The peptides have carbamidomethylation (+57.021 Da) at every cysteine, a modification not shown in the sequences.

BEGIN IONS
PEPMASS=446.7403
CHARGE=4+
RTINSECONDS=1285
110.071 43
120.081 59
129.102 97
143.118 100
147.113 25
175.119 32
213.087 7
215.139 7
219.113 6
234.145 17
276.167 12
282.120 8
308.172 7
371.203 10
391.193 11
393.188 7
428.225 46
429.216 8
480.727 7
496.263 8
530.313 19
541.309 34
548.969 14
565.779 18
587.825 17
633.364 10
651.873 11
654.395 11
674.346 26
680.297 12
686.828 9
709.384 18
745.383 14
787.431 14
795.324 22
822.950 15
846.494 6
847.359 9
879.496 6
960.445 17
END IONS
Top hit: GILKKGDECELLGHSK (prob. 0.90)
Elemental formula: C76H130N22O25S
Monoisotopic mass: 1782.9298 Da
Precursor mass error: +1.3 ppm
From protein: Elongation factor Tu, mitochondrial (TUFM, P49411)
Protein's organism: Homo sapiens
Order taken from the database: G1-K4, K5-E10
Fragment annotation: 110.07 (Imm-H), 129.10 (y1-H2O), 143.12 (a2), 147.11 (y1), 234.15 (y2), 282.12 (int. GHS), 308.17 (int. LGH), 371.20 (y3), 428.23 (y4), 541.31 (y5), 565.78 (b10 2+), 654.40 (y6), 686.83 (y12 2+)

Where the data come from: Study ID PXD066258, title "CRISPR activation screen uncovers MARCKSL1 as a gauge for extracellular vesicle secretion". The sample comes from Homo sapiens. Protein digestion was performed with trypsin. The fragments were produced by HCD.